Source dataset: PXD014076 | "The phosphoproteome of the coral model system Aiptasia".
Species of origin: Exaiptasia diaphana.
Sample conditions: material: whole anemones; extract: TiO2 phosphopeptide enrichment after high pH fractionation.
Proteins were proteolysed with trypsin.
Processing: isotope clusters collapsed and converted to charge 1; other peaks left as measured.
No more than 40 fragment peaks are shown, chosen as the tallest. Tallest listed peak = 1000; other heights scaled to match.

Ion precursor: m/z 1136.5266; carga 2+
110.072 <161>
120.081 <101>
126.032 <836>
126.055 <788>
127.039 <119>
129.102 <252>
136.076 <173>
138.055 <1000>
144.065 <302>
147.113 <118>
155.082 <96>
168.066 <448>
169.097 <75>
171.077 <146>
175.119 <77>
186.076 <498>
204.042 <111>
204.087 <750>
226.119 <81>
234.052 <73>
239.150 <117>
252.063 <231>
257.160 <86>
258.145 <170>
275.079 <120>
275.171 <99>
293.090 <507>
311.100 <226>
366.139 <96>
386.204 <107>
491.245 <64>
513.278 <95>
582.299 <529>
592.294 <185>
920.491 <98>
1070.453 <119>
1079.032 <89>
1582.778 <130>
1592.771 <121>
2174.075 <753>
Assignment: VRQES[Phospho]PIQALSEFDTSEQK
Confidence: probable, 90%
PTMs: phosphorylation on S5
Theoretical neutral mass: 2271.0420 Da
Error: -1.5 ppm
Bond coverage: 7 of 18
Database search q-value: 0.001
Residues the ladder does not order: V1-E4, P6-L10, S11-D14, S16-E17
Marked peaks: 120.081: F immonium, 129.102: y1-H2O, 147.113: y1, 239.150: b2-NH3, 257.160: y2-H2O, 258.145: y2-NH3, 275.171: y2, 386.204: y3-H2O, 491.245: y4, 513.278: b4, 582.299: b5-H3PO4, 592.294: y5, 920.491: b8-H3PO4, 1070.453: y9, 1582.778: b14-H3PO4, 1592.771: y14